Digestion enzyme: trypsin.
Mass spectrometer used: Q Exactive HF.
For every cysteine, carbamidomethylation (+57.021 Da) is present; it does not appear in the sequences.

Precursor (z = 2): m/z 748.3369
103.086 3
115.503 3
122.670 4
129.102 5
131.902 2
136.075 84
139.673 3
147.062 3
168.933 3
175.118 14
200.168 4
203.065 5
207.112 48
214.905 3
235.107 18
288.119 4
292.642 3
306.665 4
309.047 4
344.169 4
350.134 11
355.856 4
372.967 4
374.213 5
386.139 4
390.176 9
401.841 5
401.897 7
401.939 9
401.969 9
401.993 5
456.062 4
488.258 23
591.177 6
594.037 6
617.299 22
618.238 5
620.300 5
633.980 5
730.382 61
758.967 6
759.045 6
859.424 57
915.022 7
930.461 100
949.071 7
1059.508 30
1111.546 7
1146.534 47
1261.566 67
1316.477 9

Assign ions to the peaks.
136.08  immonium Y
175.12  y1
203.07  int. DS
207.11  a2
235.11  b2
288.12  int. SQ(deam)A
350.13  b3
374.21  y3
488.26  y4
617.30  y5
730.38  y6
859.42  y7
930.46  y8
1059.51  y9
1146.53  y10
1261.57  y11

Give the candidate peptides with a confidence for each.
YADSQ(deam)AELENAQR
Probability correct: 99%

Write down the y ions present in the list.
y1, y3, y4, y5, y6, y7, y8, y9, y10 and y11.

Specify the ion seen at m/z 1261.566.
The peak at m/z 1261.566 comes from y11, that is, the last 11 residues (DSQAELENAQR), charge 1+.

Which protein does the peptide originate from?
Paramyosin (A0A3Q0KIP4), residues 1446 to 1458; the same sequence is also encoded elsewhere (other genes: 3).